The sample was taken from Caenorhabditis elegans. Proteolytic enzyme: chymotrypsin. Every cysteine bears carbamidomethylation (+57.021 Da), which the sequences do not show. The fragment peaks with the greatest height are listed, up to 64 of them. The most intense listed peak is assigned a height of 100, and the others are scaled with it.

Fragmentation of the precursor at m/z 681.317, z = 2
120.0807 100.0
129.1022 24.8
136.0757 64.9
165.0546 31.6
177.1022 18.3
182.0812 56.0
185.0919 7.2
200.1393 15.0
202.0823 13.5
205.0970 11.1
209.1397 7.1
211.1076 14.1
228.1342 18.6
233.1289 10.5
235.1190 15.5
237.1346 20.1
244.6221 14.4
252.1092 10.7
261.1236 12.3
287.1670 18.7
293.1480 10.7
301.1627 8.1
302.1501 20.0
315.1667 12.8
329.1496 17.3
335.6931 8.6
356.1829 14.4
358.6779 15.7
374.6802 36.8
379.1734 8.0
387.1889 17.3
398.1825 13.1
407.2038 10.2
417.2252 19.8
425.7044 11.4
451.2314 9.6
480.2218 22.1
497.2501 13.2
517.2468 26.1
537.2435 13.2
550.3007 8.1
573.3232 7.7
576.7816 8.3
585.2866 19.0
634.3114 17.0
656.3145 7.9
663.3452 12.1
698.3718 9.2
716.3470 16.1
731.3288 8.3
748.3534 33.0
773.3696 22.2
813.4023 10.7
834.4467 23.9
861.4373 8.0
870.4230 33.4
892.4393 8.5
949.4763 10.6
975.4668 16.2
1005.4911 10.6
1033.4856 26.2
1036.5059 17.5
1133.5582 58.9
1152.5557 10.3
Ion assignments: 120.0807 -> F immonium | 136.0757 -> Y immonium | 182.0812 -> y1 | 233.1289 -> a2 | 261.1236 -> b2 | 329.1496 -> y2 | 374.6802 -> b6++ | 398.1825 -> b3 | 480.2218 -> b8-NH3++ | 497.2501 -> b4 | 517.2468 -> b9++ | 585.2866 -> internal PHVHN | 634.3114 -> b5 | 698.3718 -> internal PHVHNI | 731.3288 -> b6-NH3 | 748.3534 -> b6 | 861.4373 -> b7 | 1005.4911 -> a9 | 1033.4856 -> b9
Assignment: YPHVHNIDGFY - firm, 99%
Modifications: none
Formula: C65H84N16O17
Calculated mass: 1360.6200 Da
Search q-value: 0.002
From protein: 26S rRNA (cytosine-C(5))-methyltransferase nsun-1 (nsun-1, Q9TYV5)
Protein positions: 492-502
Observed mass: 1360.619 Da